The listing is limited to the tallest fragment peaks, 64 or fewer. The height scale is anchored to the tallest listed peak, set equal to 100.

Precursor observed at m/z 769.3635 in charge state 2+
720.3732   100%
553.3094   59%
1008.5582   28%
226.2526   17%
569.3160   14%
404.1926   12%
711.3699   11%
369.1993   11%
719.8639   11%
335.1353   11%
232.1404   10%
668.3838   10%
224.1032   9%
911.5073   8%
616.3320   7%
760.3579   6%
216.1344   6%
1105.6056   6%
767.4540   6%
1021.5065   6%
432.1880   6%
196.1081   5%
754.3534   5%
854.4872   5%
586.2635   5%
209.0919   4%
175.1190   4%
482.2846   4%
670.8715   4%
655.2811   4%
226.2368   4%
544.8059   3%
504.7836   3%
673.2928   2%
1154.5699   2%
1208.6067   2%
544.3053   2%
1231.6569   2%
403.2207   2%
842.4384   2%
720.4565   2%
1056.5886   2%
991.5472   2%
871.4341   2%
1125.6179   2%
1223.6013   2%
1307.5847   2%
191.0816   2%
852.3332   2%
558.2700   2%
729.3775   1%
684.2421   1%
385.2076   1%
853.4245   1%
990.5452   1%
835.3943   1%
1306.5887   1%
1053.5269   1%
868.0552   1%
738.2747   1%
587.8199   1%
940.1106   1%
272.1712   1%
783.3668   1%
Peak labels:
m/z 175.1190: y1+
m/z 232.1404: y2+
m/z 369.1993: y3+
m/z 482.2846: y4+
m/z 569.3160: y5+
m/z 668.3838: y6+
m/z 767.4540: y7+
m/z 854.4872: y8+
m/z 911.5073: y9+
m/z 1008.5582: y10+
m/z 504.7836: y10++
m/z 1105.6056: y11+
m/z 553.3094: y11++
m/z 209.0919: b2+
m/z 684.2421: b7+
m/z 1306.5887: b13+
m/z 990.5452: y10-H2O+
m/z 544.3053: y11-H2O++
m/z 587.8199: y12-H3PO4++
m/z 1231.6569: y13-H3PO4+
m/z 616.3320: y13-H3PO4++
m/z 191.0816: b2-H2O+
m/z 335.1353: b4-H3PO4+
m/z 432.1880: b5-H3PO4+
m/z 586.2635: b7-H3PO4+
m/z 673.2928: b8-H3PO4+
m/z 852.3332: b9-H2O+
m/z 871.4341: b10-H3PO4+
m/z 1208.6067: b13-H3PO4+
m/z 720.3732: prec-H3PO4++
m/z 760.3579: prec-H2O++
m/z 991.5472: y10-H2O+ isotope
m/z 1307.5847: b13+ isotope
Proposed sequence: [Gln->pyro-Glu]-QPGS[Phospho]PPGSVVSLHGR, probability 0.99
Modifications: cyclisation to pyroglutamate on the N-terminus and phosphorylation on S4
Formula: C63H101N20O23P
Monoisotopic mass: 1536.7086 Da
Matched intensity: 73%
Bond coverage: 12 of 14
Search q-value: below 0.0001
Measured neutral mass: 1536.712 Da
Residues the ladder does not order: Q1-P2, G3-S4

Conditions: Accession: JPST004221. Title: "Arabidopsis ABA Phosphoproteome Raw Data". Organism: Arabidopsis thaliana. Experimental condition: strain: Col-0; genotype: wild type; material: root; treatment: abscisic acid (ABA); dose: 50 µM; time: 0 min; extract: phosphopeptide enrichment (HAMMOC). The protease here was trypsin. These are HCD spectra acquired on Q Exactive.